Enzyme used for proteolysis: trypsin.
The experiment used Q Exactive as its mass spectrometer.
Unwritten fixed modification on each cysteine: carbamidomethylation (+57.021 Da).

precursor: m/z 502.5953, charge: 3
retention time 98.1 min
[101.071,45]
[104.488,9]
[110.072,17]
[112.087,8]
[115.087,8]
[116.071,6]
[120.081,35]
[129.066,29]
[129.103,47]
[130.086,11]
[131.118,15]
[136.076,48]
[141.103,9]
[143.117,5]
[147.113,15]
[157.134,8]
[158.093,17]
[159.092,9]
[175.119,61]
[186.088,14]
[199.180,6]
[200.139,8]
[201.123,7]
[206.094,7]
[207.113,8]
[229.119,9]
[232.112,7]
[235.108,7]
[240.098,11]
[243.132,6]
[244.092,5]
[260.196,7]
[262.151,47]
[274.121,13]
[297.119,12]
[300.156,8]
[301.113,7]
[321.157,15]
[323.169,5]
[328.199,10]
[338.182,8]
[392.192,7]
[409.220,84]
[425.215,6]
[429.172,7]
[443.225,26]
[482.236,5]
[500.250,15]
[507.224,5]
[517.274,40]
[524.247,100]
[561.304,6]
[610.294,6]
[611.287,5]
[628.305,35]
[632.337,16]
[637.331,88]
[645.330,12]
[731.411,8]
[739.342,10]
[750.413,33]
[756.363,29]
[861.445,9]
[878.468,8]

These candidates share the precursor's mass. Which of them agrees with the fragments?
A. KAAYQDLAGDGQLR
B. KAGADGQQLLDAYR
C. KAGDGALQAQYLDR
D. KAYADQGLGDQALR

B. Matches among the b and y ions: 5 for A, 13 for B, 3 for C and 2 for D.

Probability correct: 99%
Fragment ions:
101.071  imm. Q
112.087  imm. R-NH3
129.066  internal-AG
136.076  imm. Y
158.093  y1-NH3
175.119  y1
186.088  internal-GQ
200.139  b2
201.123  internal-LD-CO
207.113  internal-AY-CO
229.119  internal-LD
235.108  internal-AY
244.092  internal-GAD
300.156  internal-LDA
301.113  internal-DGQ
321.157  y2-NH3
328.199  b4
338.182  y2
392.192  y3-NH3
409.220  y3
425.215  b5-H2O
429.172  internal-DGQQ
443.225  b5
482.236  b6-H2O
500.250  b6
507.224  y4-NH3
524.247  y4
610.294  b7-H2O
628.305  b7
637.331  y5
739.342  b8-NH3
750.413  y6
756.363  b8
861.445  y7-NH3
878.468  y7